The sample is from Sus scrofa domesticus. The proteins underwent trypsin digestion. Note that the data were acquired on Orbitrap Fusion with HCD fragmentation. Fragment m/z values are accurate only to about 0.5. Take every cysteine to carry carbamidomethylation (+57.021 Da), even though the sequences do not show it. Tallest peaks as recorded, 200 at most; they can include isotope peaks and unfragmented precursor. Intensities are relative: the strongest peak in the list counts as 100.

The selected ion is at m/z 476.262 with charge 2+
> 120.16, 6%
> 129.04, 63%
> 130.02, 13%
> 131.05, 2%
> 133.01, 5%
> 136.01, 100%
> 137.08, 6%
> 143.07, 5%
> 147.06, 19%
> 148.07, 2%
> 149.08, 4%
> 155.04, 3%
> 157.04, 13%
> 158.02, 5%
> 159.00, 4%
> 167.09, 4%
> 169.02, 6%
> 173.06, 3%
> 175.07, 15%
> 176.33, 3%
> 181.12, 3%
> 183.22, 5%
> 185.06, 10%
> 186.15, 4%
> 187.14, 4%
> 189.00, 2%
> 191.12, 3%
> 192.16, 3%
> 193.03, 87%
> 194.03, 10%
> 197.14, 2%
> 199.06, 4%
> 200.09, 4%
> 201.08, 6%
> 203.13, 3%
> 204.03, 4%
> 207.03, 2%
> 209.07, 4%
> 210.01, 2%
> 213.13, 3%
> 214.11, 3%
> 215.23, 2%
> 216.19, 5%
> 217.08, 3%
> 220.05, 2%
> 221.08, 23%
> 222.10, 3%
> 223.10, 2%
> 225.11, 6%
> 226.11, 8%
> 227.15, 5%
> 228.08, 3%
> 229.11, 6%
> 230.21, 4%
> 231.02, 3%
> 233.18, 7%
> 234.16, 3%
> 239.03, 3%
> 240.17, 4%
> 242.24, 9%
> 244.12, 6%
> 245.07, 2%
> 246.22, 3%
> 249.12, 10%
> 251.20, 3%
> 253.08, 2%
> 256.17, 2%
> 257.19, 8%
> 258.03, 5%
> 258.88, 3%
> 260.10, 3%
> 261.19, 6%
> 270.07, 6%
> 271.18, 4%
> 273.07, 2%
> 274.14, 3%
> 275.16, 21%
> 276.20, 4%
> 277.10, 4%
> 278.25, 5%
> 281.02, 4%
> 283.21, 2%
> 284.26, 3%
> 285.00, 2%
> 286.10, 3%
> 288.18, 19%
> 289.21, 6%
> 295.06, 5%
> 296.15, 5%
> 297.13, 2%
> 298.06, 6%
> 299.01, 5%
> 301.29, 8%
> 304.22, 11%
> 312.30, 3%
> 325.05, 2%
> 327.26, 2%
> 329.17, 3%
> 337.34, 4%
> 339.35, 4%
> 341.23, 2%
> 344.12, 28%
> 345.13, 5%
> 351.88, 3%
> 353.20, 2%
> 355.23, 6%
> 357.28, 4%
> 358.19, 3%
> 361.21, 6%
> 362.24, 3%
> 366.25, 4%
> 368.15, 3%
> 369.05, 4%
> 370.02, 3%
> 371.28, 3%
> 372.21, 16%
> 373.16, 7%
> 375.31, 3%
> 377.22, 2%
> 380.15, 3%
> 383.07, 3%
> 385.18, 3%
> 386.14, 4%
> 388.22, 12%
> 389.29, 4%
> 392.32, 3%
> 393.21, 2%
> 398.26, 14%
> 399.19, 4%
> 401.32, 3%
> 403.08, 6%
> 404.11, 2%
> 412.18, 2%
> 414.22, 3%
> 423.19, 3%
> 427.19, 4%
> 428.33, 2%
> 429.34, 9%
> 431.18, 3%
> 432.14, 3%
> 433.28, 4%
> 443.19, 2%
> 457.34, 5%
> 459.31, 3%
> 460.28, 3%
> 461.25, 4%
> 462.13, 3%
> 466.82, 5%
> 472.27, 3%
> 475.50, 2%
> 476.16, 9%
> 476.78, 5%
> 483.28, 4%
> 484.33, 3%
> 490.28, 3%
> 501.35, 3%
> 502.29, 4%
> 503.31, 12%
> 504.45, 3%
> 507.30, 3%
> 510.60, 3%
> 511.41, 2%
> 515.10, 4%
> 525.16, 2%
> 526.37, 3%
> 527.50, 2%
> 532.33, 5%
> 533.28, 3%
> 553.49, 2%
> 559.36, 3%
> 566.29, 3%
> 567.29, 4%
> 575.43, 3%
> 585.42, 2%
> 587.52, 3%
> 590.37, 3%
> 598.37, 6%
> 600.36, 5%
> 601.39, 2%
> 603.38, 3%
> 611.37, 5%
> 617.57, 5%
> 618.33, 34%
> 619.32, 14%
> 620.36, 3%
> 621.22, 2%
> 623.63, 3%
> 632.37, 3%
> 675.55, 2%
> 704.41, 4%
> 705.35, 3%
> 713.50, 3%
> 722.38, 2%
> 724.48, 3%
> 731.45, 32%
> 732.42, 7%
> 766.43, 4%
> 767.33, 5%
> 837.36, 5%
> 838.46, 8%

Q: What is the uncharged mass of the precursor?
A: Neutral mass: 950.509 Da; formula: (m/z − 1.00728) × 2.

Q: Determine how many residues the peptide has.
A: It has 8 residues.

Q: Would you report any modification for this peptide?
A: No modifications to list.

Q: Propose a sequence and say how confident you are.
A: GYIDDLKK, probability 0.99

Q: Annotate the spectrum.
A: 147.06: y1; 275.16: y2; 388.22: y3; 503.31: y4; 618.33: y5; 731.45: y6; 221.08: b2; 129.04: y1-H2O; 193.03: a2; 136.01: immonium Y; 389.29: y3 isotope; 504.45: y4 isotope; 619.32: y5 isotope; 732.42: y6 isotope

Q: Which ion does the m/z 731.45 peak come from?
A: m/z 731.45 is y6: the last 6 residues (IDDLKK), charge 1+.

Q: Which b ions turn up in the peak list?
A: b2.

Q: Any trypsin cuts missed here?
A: Yes; the enzyme missed 1, after K7.

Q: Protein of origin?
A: Sodium/potassium-transporting ATPase subunit beta (ATP1B3, A0A0B8RT78), residues 105 to 112.